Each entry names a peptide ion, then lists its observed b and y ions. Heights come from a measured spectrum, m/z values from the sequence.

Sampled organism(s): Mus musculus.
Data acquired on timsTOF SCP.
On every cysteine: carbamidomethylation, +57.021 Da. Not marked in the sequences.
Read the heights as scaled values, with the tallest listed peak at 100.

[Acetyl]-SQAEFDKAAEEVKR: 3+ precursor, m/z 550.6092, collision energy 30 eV
329.146 46 b3
402.282 51 y3
458.188 56 b4
465.772 96 y8^2
523.285 100 y9^2
531.325 44 y4
596.820 72 y10^2
660.367 44 y5
661.341 51 y11^2
696.859 63 y12^2
731.405 57 y6
760.889 20 y13^2
802.442 36 y7
919.416 35 b8
930.537 24 y8
990.453 8 b9
1045.564 57 y9
1119.495 11 b10
1321.675 22 y11

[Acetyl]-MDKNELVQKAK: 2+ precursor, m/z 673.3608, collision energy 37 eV
346.245 94 y3
417.180 49 b3
474.303 65 y4
531.223 39 b4
573.372 36 y5
660.266 41 b5
686.456 41 y6
773.350 54 b6
815.499 36 y7
872.418 88 b7
929.541 100 y8
1000.477 56 b8
1057.636 20 y9
1128.572 34 b9
1172.663 16 y10

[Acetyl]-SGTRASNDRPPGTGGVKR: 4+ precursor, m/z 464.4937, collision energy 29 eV
230.156 55 y4^2
258.666 21 y5^2
303.214 64 y2
309.190 26 y6^2
386.227 17 y8^2
402.282 26 y3
434.754 28 y9^2
444.220 10 b4
459.304 47 y4
494.234 16 b9^2
512.804 5 y10^2
515.257 16 b5
516.325 100 y5
542.760 28 b10^2
570.318 15 y11^2
602.289 17 b6
617.373 27 y6
619.797 57 b12^2
627.339 22 y12^2
670.321 22 b13^2
670.855 23 y13^2
674.394 33 y7
698.832 4 b14^2
706.374 22 y14^2
716.332 17 b7
727.343 20 b15^2
771.447 20 y8
831.359 21 b8
834.948 7 y16^2
863.459 7 y17^2
868.500 24 y9

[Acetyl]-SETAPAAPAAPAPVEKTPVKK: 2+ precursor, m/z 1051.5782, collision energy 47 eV
259.092 61 b2
275.208 62 y2
360.140 49 b3
431.177 86 b4
471.329 69 y4
528.230 41 b5
572.377 100 y5
599.267 58 b6
670.304 88 b7
700.472 15 y6
767.357 35 b8
838.394 47 b9
909.431 38 b10
1025.635 30 y9
1193.725 53 y11
1264.762 37 y12
1335.799 47 y13
1432.852 29 y14
1503.889 26 y15
1671.979 30 y17

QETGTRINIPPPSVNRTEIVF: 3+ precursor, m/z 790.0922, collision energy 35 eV
450.730 81 b8^2
507.272 63 b9^2
507.281 71 y4
555.799 52 b10^2
604.325 39 b11^2
629.843 42 y11^2
678.370 100 y12^2
696.367 71 b13^2
878.473 46 y7
900.453 12 b8
977.541 40 y8
996.019 65 b18^2
1013.537 34 b9
1052.561 21 b19^2
1056.084 54 y19^2
1064.573 25 y9
1102.095 48 b20^2
1161.626 29 y10
1258.679 36 y11
1355.732 44 y12

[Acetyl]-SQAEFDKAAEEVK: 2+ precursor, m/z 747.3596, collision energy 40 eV
246.181 69 y2
258.108 42 b2
329.146 66 b3
375.224 68 y3
458.188 80 b4
504.266 90 y4
575.304 100 y5
605.257 63 b5
646.341 39 y6
720.284 86 b6
774.436 44 y7
889.463 25 y8
919.416 51 b8
990.453 24 b9
1036.531 55 y9
1119.495 54 b10
1165.573 59 y10
1236.611 24 y11

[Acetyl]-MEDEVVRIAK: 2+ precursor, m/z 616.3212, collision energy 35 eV
218.150 28 y2
303.101 5 b2
331.234 39 y3
418.128 46 b3
487.335 100 y4
547.170 77 b4
586.404 82 y5
646.239 22 b5
685.472 66 y6
745.307 16 b6
814.515 31 y7
901.408 25 b7
929.541 41 y8
1014.492 30 b8
1058.584 19 y9
1085.530 11 b9

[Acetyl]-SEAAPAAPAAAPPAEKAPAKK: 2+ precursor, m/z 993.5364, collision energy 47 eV
259.092 70 b2
275.208 61 y2
330.130 100 b3
401.167 68 b4
443.298 48 y4
498.219 41 b5
514.335 22 y5
569.257 62 b6
640.294 27 b7
642.430 39 y6
737.346 56 b8
771.472 24 y7
939.562 27 y9
1036.615 30 y10
1107.652 19 y11
1346.779 39 y14
1585.906 30 y17